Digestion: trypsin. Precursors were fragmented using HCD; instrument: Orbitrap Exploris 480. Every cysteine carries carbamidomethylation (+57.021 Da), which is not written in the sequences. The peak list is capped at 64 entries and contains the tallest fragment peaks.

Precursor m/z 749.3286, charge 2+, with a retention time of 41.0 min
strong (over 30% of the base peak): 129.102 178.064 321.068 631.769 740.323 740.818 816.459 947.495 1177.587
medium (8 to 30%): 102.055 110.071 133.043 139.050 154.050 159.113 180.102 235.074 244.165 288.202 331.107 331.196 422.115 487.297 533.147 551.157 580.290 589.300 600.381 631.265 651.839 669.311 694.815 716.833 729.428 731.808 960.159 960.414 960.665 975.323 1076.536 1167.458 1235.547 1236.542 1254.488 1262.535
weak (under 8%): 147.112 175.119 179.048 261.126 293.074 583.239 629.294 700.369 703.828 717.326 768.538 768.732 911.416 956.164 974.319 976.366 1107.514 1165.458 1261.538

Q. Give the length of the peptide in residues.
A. Peptide length = 12 residues.

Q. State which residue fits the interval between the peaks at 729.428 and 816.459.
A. They sit 87.031 apart, and that matches serine (S) (residue mass 87.032).

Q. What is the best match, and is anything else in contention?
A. CCTEMSELRSPK (very strong, 99%)

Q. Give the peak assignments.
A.
147.112  y1
244.165  y2
331.196  y3
487.297  y4
600.381  y5
729.428  y6
816.459  y7
947.495  y8
1076.536  y9
1177.587  y10
589.300  y10²⁺
669.311  y11²⁺
321.068  b2
422.115  b3
551.157  b4
1167.458  b9
1254.488  b10
129.102  y1-H2O
580.290  y10-H2O²⁺
533.147  b4-H2O
133.043  a1
293.074  a2
740.323  p-H2O²⁺
740.818  p-NH3²⁺
102.055  E immonium

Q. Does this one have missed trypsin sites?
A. 1 altogether: after R9.

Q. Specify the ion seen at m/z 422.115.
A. m/z 422.115 represents b3, namely the first 3 residues (CCT), charge 1+.

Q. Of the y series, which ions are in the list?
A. y1, y2, y3, y4, y5, y6, y7, y8, y9, y10 and y11.

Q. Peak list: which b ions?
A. b2, b3, b4, b9 and b10.